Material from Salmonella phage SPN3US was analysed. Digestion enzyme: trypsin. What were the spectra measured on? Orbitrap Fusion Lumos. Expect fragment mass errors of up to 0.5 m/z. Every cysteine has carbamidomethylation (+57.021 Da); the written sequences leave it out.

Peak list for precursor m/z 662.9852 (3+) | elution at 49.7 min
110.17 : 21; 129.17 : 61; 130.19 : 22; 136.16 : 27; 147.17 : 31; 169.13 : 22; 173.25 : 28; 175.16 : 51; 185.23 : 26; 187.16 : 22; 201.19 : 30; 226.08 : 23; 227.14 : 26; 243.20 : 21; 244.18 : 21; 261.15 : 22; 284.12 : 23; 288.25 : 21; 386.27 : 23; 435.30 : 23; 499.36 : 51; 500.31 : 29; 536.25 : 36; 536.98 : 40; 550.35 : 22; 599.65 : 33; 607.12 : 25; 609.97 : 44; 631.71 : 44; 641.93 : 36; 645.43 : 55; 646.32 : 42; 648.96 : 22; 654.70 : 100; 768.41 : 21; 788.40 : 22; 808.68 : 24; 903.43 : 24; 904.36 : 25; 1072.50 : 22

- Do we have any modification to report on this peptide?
  Yes. Mods: oxidation on M5.

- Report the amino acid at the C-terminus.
  Arginine, written R.

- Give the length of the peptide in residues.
  It has 19 residues.

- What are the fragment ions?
  169.13	b2-18
175.16	y1
187.16	b2
386.27	b4
499.36	y4
536.25	y9^2+
788.40	y6 or b8
903.43	y7

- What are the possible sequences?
  VSQAM(+15.99)IAAGAPADCEPQVR
Estimated probability: 99%

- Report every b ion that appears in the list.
  b2 and b4.

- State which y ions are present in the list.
  y1, y4, y7 and y9.

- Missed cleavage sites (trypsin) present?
  No, none.